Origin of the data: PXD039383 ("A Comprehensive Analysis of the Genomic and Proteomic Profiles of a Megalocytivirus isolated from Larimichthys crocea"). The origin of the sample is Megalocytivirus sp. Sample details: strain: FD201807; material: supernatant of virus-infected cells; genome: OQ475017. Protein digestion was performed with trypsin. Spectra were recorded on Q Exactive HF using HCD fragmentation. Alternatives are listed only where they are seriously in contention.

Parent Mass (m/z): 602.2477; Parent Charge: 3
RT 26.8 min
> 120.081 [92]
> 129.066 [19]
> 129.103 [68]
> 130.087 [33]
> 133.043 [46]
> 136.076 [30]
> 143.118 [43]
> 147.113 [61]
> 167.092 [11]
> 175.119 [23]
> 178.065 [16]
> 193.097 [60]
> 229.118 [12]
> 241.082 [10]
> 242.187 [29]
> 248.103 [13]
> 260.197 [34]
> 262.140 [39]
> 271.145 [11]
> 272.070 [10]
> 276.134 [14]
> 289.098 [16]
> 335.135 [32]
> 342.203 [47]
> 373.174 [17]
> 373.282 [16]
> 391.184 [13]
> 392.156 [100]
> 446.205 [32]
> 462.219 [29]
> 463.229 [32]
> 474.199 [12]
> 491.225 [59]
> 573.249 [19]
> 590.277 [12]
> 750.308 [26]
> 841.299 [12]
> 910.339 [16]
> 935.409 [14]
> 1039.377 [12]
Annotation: 147.113 is y1 +K; 262.140 is y2 +D; 391.184 is y3 +E; 462.219 is y4 +A; 590.277 is y5 +Q; 750.308 is y6 +C(cam); 910.339 is y7 +C(cam); 1039.377 is y8 +E; 335.135 is b2 +(cam)-YN; 392.156 is b3 +G; 491.225 is b4 +V; 129.103 is y1-H2O; 130.087 is y1-NH3; 373.174 is y3-H2O; 573.249 is y5-NH3; 474.199 is b4-NH3; 193.097 is a1; 463.229 is a4; 276.134 is FQ internal; 289.098 is C(cam)Q internal; 120.081 is imm. F; 133.043 is imm. C(cam); 136.076 is imm. Y
Best candidate: (cam)-YNGVFQEC(cam)C(cam)QAEDK (leaning)
Observed mass: 1803.721 Da